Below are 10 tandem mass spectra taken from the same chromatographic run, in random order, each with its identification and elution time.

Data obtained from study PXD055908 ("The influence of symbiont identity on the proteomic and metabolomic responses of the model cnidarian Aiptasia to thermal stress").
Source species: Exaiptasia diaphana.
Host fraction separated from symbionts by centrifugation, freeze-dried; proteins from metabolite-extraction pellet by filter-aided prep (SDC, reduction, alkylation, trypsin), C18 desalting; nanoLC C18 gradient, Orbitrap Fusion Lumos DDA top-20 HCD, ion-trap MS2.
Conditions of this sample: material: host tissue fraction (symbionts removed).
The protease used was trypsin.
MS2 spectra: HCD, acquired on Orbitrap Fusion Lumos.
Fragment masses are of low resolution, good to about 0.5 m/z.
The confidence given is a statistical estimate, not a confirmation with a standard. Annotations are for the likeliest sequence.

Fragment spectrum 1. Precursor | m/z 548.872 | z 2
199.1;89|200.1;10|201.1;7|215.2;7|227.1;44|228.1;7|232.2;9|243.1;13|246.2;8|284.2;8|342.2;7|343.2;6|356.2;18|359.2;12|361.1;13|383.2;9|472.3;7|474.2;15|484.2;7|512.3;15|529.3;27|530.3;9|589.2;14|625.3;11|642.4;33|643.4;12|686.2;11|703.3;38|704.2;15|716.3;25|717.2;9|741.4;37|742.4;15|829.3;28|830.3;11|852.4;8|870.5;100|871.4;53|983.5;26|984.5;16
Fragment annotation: 246.2: y2 +VK; 359.2: y3 +I; 472.3: y4 +L; 529.3: y5 +G; 642.4: y6 +I; 741.4: y7 +V; 870.5: y8 +E; 983.5: y9 +L; 227.1: b2 +IL; 356.2: b3 +E; 625.3: b6 +VIG; 342.2: y3-17; 512.3: y5-17; 199.1: a2; 530.3: y5 iso1; 643.4: y6 iso1; 742.4: y7 iso1; 871.4: y8 iso1; 984.5: y9 iso1
Possible sequences: {"ILEVIGLIVK": "99%"}
RT (min): 84.0

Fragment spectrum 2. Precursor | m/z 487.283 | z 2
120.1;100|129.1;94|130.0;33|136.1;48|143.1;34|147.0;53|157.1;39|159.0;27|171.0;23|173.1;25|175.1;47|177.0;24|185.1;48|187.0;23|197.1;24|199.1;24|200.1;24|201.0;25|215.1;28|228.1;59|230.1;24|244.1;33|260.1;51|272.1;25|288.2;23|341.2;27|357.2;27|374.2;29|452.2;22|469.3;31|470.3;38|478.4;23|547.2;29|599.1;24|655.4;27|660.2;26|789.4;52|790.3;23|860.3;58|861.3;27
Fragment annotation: 147.0: y1 +K; 260.1: y2 +I; 547.2: y5 +EAS; 660.2: y6 +L; 789.4: y7 +E; 860.3: y8 +A; 185.1: b2 +IA; 129.1: y1-18; 157.1: a2; 478.4: parent-18^2; 790.3: y7 iso1; 861.3: y8 iso1
Possible sequences: {"IAELEASIK": "99%"}
RT (min): 42.2

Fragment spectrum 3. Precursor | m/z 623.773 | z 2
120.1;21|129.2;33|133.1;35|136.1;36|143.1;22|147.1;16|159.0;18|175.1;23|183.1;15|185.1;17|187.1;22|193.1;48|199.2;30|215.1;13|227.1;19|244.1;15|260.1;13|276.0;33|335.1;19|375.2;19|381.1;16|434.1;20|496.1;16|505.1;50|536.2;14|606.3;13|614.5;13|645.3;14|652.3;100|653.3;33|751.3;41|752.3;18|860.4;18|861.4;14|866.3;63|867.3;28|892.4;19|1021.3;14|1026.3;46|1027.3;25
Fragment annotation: 175.1: y1 +R; 335.1: y2 +C[Carbamidomethyl]; 434.1: y3 +V; 505.1: y4 +A; 652.3: y5 +F; 751.3: y6 +V; 866.3: y7 +D; 1026.3: y8 +C[Carbamidomethyl]; 381.1: b3 +GYC[Carbamidomethyl]; 496.1: b4 +D; 193.1: a2; 614.5: parent-18^2; 120.1: imm. F; 136.1: imm. Y; 653.3: y5 iso1; 752.3: y6 iso1; 867.3: y7 iso1; 1027.3: y8 iso1
Possible sequences: {"GYC[Carbamidomethyl]DVFAVC[Carbamidomethyl]R": "99%"}
RT (min): 57.5

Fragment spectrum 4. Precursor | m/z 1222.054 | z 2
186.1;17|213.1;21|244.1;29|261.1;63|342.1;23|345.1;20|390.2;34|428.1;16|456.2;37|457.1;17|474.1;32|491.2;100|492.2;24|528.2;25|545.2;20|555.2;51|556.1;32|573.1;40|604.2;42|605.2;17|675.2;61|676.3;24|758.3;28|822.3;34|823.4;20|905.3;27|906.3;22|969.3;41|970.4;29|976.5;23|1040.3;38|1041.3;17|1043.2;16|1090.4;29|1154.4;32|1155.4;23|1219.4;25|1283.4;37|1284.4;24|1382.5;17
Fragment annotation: 261.1: y3 +GGK; 390.2: y4 +E; 491.2: y5 +T; 604.2: y6 +L; 675.2: y7 +A; 822.3: y8 +M[Oxidation]; 969.3: y9 +F; 1040.3: y10 +A; 1154.4: y11 +N; 1283.4: y12 +E; 1382.5: y13 +V; 474.1: b4; 573.1: b5 +V; 186.1: y2-18; 244.1: y3-17; 976.5: y19-18^2; 213.1: b2-18; 342.1: b3-18; 456.2: b4-18; 555.2: b5-18; 1043.2: b10-18; 545.2: a5; 492.2: y5 iso1; 605.2: y6 iso1; 676.3: y7 iso1; 823.4: y8 iso1; 970.4: y9 iso1; 1041.3: y10 iso1; 1155.4: y11 iso1; 1284.4: y12 iso1
Possible sequences: {"ETENVGSSQEVENAFM[Oxidation]ALTEGGK": "99%"}
RT (min): 83.4

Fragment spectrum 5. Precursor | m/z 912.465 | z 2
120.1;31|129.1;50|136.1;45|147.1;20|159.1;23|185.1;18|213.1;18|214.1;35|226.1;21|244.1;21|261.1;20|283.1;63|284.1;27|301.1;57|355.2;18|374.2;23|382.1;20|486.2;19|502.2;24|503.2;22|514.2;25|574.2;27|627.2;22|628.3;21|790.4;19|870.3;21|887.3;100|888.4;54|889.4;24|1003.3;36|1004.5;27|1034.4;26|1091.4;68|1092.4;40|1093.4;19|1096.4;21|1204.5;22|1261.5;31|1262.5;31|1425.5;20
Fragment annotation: 147.1: y1 +K; 261.1: y2 +N; 374.2: y3 +L; 503.2: y4 +E; 574.2: y5 +A; 887.3: y8 +PSE; 1091.4: y10 +GF; 1204.5: y11 +L; 1261.5: y12 +G; 214.1: b2 +VN; 301.1: b3 +S; 129.1: y1-18; 486.2: y4-17; 870.3: y8-17; 283.1: b3-18; 382.1: b4-18; 790.4: y7 or b8; 1034.4: y9 or b10; 120.1: imm. F; 136.1: imm. Y; 888.4: y8 iso1; 1092.4: y10 iso1
Possible sequences: {"VNSVYGLGFPSEAELNK": "99%"}
RT (min): 70.6

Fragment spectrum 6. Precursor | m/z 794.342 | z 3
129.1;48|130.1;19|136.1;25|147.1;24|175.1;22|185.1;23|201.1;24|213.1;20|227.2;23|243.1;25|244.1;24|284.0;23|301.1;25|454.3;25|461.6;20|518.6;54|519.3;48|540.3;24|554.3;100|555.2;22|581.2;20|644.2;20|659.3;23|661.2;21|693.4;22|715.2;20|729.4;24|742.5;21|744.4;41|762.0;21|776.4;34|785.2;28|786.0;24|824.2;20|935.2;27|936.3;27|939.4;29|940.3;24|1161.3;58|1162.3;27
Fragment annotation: 644.2: y5; 715.2: y6 +A; 935.2: y8 +GY; 1161.3: y10 +PE; 201.1: b2 +SL; 243.1: b4^2 +FH; 461.6: b8^2; 518.6: b9^2 +N; 554.3: b10^2 +A; 659.3: b12^2 +LP; 581.2: y10^2 or b5-18; 136.1: imm. Y; 1162.3: y10 iso1
Possible sequences: {"SLFHNDHANALPEGYADEDEH": "99%"}
RT (min): 50.2

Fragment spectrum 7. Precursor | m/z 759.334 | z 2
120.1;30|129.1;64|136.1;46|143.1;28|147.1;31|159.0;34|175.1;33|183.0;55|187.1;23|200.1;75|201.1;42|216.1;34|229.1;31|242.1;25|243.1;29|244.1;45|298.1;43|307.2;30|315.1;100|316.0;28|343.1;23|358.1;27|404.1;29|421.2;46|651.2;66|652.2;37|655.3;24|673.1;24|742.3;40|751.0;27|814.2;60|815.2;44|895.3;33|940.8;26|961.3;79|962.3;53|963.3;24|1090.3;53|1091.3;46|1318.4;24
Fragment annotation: 147.1: y1 +K; 307.2: y2 +C[Carbamidomethyl]; 421.2: y3 +N; 651.2: y5 +TE; 814.2: y6 +Y; 961.3: y7 +F; 1090.3: y8 +E; 1318.4: y10 +DL; 200.1: b2 +AQ; 315.1: b3 +D; 129.1: y1-18; 404.1: y3-17; 183.0: b2-17; 298.1: b3-17; 120.1: imm. F; 136.1: imm. Y; 652.2: y5 iso1; 962.3: y7 iso1; 1091.3: y8 iso1
Possible sequences: {"AQDLEFYTENC[Carbamidomethyl]K": "99%"}
RT (min): 49.9

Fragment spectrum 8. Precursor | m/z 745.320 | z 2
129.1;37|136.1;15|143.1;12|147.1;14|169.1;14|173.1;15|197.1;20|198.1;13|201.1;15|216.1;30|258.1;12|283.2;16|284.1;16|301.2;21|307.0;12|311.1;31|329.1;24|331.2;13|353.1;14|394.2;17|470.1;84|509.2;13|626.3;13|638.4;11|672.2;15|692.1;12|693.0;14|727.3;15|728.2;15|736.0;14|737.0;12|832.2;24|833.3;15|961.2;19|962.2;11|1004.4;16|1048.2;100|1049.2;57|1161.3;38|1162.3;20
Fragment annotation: 147.1: y1 +K; 307.0: y2 +C[Carbamidomethyl]; 394.2: y3 +S; 509.2: y4 +D; 672.2: y5 +Y; 832.2: y6 +C[Carbamidomethyl]; 961.2: y7 +E; 1048.2: y8 +S; 1161.3: y9 +I; 216.1: b3 +GAS; 329.1: b4 +L; 311.1: b4-18; 301.2: a4; 129.1: b2 or y1-18; 136.1: imm. Y; 833.3: y6 iso1; 962.2: y7 iso1; 1049.2: y8 iso1; 1162.3: y9 iso1
Possible sequences: {"GASLISEC[Carbamidomethyl]YDSC[Carbamidomethyl]K": "99%"}
RT (min): 44.7

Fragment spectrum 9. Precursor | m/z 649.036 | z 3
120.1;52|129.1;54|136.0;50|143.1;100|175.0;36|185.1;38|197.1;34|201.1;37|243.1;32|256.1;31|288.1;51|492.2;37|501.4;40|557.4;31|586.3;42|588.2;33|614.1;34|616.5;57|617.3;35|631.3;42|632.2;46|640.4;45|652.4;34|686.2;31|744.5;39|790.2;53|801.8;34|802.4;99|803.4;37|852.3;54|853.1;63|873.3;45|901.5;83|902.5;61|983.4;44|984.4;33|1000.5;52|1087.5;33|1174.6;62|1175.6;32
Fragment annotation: 501.4: y4; 616.5: y5 +D; 802.4: y7 +SV; 901.5: y8 +V; 1000.5: y9 +V; 1087.5: y10 +S; 1174.6: y11 +S; 588.2: y11^2; 652.4: y12^2 +E; 744.5: y14^2 +AL; 801.8: y15^2 +D; 852.3: y16^2 +T; 143.1: b2 +AA; 129.1: y1-18; 803.4: y7 iso1; 902.5: y8 iso1; 1175.6: y11 iso1
Possible sequences: {"AAVTDALESSVVSVDLLKK": "99%"}
RT (min): 77.1

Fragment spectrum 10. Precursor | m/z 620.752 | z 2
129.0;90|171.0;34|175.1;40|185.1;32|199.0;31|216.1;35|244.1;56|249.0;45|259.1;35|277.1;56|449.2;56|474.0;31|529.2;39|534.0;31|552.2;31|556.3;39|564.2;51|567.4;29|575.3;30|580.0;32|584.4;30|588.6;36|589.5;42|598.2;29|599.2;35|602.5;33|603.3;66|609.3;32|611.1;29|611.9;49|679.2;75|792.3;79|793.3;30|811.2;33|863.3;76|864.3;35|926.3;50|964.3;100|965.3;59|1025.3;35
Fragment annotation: 175.1: y1 +R; 564.2: y4 +DC[Carbamidomethyl]N; 679.2: y5 +D; 792.3: y6 +L; 863.3: y7 +A; 964.3: y8 +T; 277.1: b2 +M[Oxidation]E; 249.0: a2; 449.2: y3 or b4; 611.9: parent-18^2; 793.3: y6 iso1; 864.3: y7 iso1; 965.3: y8 iso1
Possible sequences: {"M[Oxidation]ETALDDC[Carbamidomethyl]NR": "99%"}
RT (min): 22.1